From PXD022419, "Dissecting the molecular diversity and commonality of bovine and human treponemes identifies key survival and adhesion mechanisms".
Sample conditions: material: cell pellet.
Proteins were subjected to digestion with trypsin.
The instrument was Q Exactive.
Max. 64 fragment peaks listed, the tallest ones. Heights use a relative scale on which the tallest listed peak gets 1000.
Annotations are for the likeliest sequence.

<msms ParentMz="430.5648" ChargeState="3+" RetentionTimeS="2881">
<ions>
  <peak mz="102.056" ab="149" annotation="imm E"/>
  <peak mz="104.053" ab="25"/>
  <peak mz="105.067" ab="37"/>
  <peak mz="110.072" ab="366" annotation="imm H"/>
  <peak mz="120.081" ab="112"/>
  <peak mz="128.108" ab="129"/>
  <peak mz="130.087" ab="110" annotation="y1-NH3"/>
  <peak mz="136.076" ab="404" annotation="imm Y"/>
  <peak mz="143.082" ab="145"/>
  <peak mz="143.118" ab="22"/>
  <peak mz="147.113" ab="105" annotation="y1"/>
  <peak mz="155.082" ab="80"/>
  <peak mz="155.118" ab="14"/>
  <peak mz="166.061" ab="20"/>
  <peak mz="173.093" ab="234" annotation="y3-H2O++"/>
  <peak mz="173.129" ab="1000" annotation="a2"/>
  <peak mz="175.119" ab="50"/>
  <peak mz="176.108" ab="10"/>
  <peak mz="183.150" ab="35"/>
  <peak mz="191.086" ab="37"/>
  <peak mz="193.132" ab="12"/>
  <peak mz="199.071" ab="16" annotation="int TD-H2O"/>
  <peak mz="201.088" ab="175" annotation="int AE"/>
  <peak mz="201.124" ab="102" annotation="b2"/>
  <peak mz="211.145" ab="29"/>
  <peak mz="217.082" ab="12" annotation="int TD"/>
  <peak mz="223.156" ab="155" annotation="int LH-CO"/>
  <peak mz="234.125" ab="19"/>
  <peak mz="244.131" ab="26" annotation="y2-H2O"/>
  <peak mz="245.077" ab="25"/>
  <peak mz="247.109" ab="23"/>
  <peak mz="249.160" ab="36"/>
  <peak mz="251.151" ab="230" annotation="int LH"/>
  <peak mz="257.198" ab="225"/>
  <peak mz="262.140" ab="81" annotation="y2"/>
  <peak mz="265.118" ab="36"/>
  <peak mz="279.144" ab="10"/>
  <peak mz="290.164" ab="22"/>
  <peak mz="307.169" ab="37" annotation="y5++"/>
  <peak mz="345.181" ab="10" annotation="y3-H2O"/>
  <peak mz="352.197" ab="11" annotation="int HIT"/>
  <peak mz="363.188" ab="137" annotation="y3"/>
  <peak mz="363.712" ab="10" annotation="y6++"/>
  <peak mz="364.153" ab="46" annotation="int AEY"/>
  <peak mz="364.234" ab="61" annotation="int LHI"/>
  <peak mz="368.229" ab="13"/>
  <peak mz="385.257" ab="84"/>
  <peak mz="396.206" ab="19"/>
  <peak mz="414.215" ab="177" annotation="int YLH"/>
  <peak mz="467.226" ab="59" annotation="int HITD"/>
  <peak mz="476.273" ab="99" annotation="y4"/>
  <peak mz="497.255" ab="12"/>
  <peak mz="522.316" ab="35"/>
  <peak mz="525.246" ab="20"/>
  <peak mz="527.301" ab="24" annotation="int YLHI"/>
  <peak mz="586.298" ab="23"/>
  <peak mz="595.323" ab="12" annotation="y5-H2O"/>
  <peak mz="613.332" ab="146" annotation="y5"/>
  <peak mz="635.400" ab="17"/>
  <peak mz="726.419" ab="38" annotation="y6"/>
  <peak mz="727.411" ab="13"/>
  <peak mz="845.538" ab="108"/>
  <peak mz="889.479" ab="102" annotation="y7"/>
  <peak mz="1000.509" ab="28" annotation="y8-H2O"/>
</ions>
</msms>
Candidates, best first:
* SIAEYLHITDK, probability 0.99
Formula: C58H92N14O19 | Calculated mass: 1288.6663 Da | Error: +4.8 ppm | Share of listed intensity explained: 74% | Cleavages seen: 8 of 10 | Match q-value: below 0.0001 | Measured neutral mass: 1288.673 Da
Apparently also in the isolation window: SMEDIGIKPIIHPIR (4+, m/z 430.50): y1 175.119, y3 385.257, y4 522.316, y5 635.400, y7 845.538